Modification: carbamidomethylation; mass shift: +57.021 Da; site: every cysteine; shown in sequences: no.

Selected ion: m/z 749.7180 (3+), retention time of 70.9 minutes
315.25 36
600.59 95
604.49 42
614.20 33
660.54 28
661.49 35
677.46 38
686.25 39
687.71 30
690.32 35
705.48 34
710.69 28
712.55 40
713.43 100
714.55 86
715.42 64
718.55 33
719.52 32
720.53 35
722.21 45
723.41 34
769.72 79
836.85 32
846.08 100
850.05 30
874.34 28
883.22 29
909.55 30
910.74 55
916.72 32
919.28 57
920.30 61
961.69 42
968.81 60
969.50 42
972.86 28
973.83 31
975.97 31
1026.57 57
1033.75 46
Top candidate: VAEENSPSIVFIDEIDAIGTK
Confidence in the match: 90%
PTMs: none | Chemical formula: C99H159N23O36 | Calculated monoisotopic mass: 2246.1318 Da | Matched intensity: 9% | Organism: Trypanosoma cruzi
Fragment assignments: 604.49 -> y6, 909.55 -> b9-H2O, 961.69 -> y9, 1026.57 -> b10

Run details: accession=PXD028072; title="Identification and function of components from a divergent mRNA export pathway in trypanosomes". Derived from Trypanosoma cruzi Dm28c. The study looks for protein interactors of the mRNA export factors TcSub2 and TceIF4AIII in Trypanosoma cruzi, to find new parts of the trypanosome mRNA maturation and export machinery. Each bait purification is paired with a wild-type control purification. Experimental condition: strain: Dm28c; genotype: wild type. Proteins were digested with trypsin. The spectra were recorded on LTQ Orbitrap XL ETD. Fragments were measured at unit resolution, so match them within 0.5 m/z.